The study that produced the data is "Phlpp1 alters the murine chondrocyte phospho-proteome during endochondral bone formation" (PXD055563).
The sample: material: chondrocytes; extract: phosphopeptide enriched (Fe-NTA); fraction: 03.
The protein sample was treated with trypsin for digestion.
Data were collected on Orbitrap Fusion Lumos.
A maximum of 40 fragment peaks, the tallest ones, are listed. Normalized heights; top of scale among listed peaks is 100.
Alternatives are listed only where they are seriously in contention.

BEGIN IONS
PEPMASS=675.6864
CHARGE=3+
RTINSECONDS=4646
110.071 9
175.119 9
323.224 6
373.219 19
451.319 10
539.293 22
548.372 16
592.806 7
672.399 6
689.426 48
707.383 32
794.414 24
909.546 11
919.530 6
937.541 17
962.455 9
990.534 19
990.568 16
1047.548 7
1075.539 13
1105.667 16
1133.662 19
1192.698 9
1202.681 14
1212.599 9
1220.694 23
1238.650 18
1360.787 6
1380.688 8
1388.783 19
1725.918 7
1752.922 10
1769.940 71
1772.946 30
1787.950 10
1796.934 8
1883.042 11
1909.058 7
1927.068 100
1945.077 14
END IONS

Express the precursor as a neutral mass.
The m/z less the proton mass (1.00728), all multiplied by 3, is 2024.037 Da.

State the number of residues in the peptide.
Peptide length = 15 residues.

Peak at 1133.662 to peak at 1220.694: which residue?
The step is 87.032; serine (S) has residue mass 87.032 and matches it.

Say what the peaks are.
- y1 +R, 175.119
- y3 +PT, 373.219
- b3 +[TMTpro]-RID, 689.426
- b5 +FT, 937.541
- b7 +PV, 1133.662
- b8 +S, 1220.694
- b10 +PA, 1388.783
- y5-H3PO4, 539.293
- y7-H3PO4, 707.383
- y8-H3PO4, 794.414
- y10-H3PO4, 990.534
- y12-H3PO4, 1238.650
- b3-NH3, 672.399
- b5-H2O, 919.530
- b8-H2O, 1202.681
- a5, 909.546
- a7, 1105.667
- a8, 1192.698
- a10, 1360.787

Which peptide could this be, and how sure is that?
[TMTpro]-RIDFTPVSPAPS[Phospho]PTR
Est. probability: 98%